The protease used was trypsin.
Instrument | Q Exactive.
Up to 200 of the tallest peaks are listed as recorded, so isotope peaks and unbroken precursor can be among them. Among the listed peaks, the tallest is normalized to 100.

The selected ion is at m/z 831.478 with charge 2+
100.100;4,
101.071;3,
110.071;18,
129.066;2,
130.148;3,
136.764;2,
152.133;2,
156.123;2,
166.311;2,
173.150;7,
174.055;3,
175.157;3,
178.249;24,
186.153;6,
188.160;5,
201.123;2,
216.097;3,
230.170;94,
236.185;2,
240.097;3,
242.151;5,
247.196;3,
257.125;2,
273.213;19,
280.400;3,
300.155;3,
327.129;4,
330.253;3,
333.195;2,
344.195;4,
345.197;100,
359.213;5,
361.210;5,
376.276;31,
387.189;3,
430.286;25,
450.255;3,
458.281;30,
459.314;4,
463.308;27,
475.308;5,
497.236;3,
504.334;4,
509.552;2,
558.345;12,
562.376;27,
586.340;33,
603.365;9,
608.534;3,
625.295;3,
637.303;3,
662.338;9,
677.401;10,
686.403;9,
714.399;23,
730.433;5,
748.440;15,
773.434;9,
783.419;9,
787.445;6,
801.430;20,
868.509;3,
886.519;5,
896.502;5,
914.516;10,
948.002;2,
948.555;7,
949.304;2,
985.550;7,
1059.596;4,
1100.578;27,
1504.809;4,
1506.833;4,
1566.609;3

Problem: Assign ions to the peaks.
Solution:
376.276 y1
463.308 y2
562.376 y3
677.401 y4
748.440 y5
948.555 y7
345.197 b1
458.281 b2
586.340 b3
714.399 b4
801.430 b5
914.516 b6
985.550 b7
1100.578 b8
730.433 y5-H2O
1059.596 y8-NH3
783.419 b5-H2O
896.502 b6-H2O
430.286 a2
558.345 a3
686.403 a4
773.434 a5
886.519 a6
201.123 int SL
216.097 int QS
242.151 int IQ
257.125 int QQ
300.155 int LAD
387.189 int SLAD
101.071 Imm-Q
230.170 whole tag
130.148 tag reporter

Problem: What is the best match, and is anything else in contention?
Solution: (tmt)-DIQQSLADVSK(tmt) (99%)

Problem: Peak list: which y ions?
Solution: y1, y2, y3, y4, y5 and y7.

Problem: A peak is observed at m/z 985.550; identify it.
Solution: The ion b7 gives the peak at m/z 985.550; it corresponds to the first 7 residues (DIQQSLA), charge 1+.